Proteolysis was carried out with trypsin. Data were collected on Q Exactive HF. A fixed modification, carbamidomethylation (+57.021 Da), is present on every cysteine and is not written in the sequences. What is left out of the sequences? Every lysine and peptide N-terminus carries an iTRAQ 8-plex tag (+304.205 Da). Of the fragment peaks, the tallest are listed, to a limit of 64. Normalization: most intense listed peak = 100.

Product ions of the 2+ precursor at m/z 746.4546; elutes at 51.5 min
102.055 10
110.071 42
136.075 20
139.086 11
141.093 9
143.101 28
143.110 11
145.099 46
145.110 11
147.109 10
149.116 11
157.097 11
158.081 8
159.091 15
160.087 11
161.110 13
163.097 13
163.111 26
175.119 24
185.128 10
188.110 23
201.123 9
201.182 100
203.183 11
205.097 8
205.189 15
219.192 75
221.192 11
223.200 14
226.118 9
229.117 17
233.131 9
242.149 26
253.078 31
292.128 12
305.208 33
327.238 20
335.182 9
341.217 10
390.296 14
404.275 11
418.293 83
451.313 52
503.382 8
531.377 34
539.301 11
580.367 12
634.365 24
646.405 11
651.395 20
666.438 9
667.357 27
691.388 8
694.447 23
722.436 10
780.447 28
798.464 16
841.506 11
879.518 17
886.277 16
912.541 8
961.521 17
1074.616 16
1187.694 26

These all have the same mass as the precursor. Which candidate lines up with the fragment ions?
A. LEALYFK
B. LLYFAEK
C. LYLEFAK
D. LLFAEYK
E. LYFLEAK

Option B: LLYFAEK. Match counts for b and y ions: 3 for A, 11 for B, 5 for C, 5 for D and 5 for E.

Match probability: 99%
Peaks accounted for: 451.313 = y1; 580.367 = y2; 651.395 = y3; 798.464 = y4; 961.521 = y5; 1074.616 = y6; 418.293 = b1; 531.377 = b2; 694.447 = b3; 841.506 = b4; 912.541 = b5; 634.365 = y3-NH3; 780.447 = y4-H2O; 390.296 = a1; 503.382 = a2; 666.438 = a3; 102.055 = imm. E; 136.075 = imm. Y; 305.208 = whole tag